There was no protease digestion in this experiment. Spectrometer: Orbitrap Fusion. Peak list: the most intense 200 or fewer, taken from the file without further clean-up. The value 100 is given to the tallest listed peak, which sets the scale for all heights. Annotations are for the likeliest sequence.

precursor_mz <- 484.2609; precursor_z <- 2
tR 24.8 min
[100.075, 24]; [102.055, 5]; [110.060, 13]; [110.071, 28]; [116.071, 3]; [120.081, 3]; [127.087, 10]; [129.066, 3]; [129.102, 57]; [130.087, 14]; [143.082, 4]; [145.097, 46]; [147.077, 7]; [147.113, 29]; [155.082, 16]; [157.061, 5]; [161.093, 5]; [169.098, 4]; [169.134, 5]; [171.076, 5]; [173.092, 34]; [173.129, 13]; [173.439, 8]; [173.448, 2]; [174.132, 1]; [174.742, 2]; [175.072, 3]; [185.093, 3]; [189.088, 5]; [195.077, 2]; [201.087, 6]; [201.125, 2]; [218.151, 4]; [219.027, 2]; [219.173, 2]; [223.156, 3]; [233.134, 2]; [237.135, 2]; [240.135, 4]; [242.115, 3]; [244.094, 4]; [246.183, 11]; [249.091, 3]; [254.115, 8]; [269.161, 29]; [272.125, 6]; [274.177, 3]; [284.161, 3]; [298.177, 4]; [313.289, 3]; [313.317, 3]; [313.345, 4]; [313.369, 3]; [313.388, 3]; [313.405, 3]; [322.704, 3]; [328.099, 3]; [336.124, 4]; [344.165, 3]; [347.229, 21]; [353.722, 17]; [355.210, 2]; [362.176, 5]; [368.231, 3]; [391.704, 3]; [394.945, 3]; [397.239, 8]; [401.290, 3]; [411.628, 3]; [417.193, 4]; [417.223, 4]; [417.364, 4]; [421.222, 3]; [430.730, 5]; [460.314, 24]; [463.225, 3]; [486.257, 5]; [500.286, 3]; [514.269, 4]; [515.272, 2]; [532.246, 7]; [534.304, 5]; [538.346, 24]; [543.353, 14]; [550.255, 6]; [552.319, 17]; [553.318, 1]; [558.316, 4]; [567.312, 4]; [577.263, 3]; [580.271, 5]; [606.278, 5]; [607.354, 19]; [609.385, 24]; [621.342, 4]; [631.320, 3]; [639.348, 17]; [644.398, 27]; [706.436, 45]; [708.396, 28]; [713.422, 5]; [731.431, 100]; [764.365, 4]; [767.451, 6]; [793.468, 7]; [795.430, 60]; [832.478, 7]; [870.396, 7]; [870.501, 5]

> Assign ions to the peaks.
129.102,y_1-H2O
130.087,y_1-NH3
145.097,a_2
147.113,y_1
155.082,b_2-H2O
173.092,b_2
242.115,b_3-H2O
246.183,y_2
336.124,internal-STM(+15.99)
344.165,internal-TM(+15.99)L-H2O
347.229,y_3
362.176,internal-TM(+15.99)L
460.314,y_4
463.225,internal-TM(+15.99)LT
543.353,y_5-CH4SO
607.354,y_5
644.398,y_6-CH4SO
708.396,y_6
731.431,y_7-CH4SO
795.430,y_7
832.478,y_8-CH4SO

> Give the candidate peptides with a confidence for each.
ATSTM(+15.99)LTVK [high, 99%]

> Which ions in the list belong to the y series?
y1, y2, y3, y4, y5, y6 and y7.

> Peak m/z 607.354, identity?
m/z 607.354 is labelled y_5, which refers to the last 5 residues (MLTVK), charge 1+.